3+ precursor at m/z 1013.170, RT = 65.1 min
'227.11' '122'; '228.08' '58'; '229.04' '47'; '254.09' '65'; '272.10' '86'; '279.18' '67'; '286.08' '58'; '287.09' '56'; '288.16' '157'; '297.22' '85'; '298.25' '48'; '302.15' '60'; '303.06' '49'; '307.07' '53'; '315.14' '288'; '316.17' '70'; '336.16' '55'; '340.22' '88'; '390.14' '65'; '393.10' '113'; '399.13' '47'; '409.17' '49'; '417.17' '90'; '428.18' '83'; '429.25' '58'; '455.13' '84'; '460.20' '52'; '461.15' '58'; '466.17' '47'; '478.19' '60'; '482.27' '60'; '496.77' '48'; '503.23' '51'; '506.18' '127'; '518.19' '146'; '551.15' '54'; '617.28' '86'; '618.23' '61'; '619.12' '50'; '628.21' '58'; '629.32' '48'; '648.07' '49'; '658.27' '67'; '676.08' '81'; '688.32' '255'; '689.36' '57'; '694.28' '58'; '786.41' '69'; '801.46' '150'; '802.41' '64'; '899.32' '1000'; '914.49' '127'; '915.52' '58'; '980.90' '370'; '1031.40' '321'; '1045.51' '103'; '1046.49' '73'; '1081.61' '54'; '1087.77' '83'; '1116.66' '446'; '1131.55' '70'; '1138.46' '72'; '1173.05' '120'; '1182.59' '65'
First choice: GMIGGYDLGLTYPELDC[+57.0215]HMLIAVTELR
Confidence in the match: high
PTMs: carbamidomethylation on C17
Chemical formula: C134H213N33O41S3
Intensity explained: 51%
Backbone bonds with an ion: 15 of 26
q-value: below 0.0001
Taxon: Bacillus subtilis
Neutral mass: 3036.488 Da
Fragment matches: 288.16: y2 | 302.15: b3 | 417.17: y3 | 518.19: y4 | 551.15: a6 | 617.28: y5 | 688.32: y6 | 689.36: y6 iso1 | 694.28: b7 | 801.46: y7 | 802.41: y7 iso1 | 899.32: y15 2+ | 914.49: y8 | 915.52: y8 iso1 | 980.90: y16 2+ | 1031.40: y17 2+ | 1045.51: y9 | 1046.49: y9 iso1 | 1087.77: y18 2+ | 1173.05: y20 2+ | 1182.59: y10

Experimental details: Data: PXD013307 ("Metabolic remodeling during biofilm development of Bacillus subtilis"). Derived from Bacillus subtilis subsp. subtilis NCIB 3610 = ATCC 6051 = DSM 10. The protease used was trypsin. The fragmentation method was HCD. Fragments were measured at unit resolution, so match them within 0.5 m/z.